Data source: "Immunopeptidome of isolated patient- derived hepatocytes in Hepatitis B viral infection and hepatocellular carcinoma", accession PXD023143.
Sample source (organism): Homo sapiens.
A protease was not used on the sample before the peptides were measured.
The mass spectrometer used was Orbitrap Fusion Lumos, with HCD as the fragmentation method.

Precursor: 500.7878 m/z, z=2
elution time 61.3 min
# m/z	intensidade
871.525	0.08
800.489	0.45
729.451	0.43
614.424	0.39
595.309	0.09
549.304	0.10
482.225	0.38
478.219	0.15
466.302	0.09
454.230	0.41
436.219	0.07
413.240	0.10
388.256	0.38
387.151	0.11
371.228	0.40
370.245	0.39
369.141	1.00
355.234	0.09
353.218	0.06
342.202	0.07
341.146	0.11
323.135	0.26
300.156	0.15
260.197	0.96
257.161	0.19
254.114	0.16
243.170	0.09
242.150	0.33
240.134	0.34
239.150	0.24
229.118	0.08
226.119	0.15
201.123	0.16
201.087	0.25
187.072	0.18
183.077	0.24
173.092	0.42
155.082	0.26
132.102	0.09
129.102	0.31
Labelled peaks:
y1 132.102
y2 260.197
y3 388.256
y5 614.424
y6 729.451
y7 800.489
y8 871.525
b2 201.087
b4 387.151
y2-NH3 243.170
y3-H2O 370.245
y3-NH3 371.228
b2-H2O 183.077
b3-H2O 254.114
b4-H2O 369.141
b5-H2O 482.225
b6-H2O 595.309
a2 173.092
internal-AD 187.072
internal-DI-CO 201.123
internal-DI 229.118
internal-IQ 242.150
internal-QK 257.161
internal-ADI 300.156
internal-DII 342.202
internal-IIQ 355.234
internal-ADII 413.240
Ranking: {"EAADIIQKL": "99%"}
PTMs: none; Elemental formula: C44H77N11O15; Explained intensity: 75%; Cleavages seen: 7 of 8; Source protein: Exocyst complex component 5 (EXOC5, O00471); Residues: 158-166; Taxon: Homo sapiens; Residues the ladder does not order: none